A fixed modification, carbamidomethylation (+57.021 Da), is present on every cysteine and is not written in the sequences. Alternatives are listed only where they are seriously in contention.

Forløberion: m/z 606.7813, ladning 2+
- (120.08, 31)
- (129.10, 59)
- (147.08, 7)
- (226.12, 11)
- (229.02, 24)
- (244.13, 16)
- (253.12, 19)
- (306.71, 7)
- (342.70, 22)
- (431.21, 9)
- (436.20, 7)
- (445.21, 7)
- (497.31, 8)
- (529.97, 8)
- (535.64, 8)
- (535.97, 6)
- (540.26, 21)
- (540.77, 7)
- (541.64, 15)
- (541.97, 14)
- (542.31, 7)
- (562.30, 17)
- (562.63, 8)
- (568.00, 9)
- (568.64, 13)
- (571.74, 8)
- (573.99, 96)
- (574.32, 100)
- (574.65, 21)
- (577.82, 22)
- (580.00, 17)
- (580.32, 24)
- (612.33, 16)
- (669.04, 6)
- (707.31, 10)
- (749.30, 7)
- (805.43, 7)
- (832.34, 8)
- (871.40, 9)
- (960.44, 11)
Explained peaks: 120.08: imm F, 226.12: b2-H2O, 244.13: b2, 253.12: y2, 436.20: b8-H2O++, 445.21: b8++, 562.30: y6-H2O, 580.32: y6, 871.40: b8-H2O, 960.44: b9
Sequence: KDMEEGKAAFS (prob. 0.90)
Mass error: -1.0 ppm | Matched intensity: 21% | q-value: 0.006 | From protein: Neural cell adhesion molecule 1 (NCAM1, P13591)

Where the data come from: The sample analysed here came from Homo sapiens. The sample: material: frontal cortex; clinical group: Alzheimer's disease. The protein sample was treated with Lys-N for digestion. Spectra were acquired by HCD fragmentation; the instrument was Orbitrap Eclipse.